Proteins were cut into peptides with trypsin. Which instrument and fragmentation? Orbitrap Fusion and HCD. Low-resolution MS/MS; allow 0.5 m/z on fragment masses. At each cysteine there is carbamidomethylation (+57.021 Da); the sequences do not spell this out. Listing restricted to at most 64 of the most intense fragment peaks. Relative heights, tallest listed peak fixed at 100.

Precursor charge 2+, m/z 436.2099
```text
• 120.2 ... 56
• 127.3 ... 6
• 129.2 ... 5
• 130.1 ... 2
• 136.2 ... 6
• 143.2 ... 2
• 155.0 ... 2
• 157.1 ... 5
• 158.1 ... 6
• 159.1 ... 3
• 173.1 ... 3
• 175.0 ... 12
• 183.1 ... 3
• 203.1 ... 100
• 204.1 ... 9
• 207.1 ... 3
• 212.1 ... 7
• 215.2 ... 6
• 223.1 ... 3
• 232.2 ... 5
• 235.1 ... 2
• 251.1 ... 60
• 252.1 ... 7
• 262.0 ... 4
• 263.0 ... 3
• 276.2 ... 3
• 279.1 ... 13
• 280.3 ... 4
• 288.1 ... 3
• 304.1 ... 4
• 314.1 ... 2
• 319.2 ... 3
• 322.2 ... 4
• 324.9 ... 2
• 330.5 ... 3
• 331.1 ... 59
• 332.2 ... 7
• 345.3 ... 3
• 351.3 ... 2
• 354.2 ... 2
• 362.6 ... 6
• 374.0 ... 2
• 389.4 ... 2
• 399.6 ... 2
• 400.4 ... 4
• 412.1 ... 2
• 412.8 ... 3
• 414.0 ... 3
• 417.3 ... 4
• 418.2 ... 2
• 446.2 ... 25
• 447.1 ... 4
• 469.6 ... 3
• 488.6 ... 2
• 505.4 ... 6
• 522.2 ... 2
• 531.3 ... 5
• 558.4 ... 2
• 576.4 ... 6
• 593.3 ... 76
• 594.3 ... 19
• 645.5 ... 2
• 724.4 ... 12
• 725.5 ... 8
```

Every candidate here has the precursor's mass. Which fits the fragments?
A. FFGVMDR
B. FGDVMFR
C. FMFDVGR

It is C, FMFDVGR. Matched ions (b and y): 3 for A, 5 for B and 9 for C.

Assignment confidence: 99%
Marked peaks: 593.3 [y5], 251.1 [a2], 331.1 [y3], 446.2 [y4], 594.3 [y5 iso1], 279.1 [b2], 724.4 [y6], 175.0 [y1], 157.1 [y1-H2O], 232.2 [y2], 447.1 [y4 iso1], 314.1 [y3-NH3]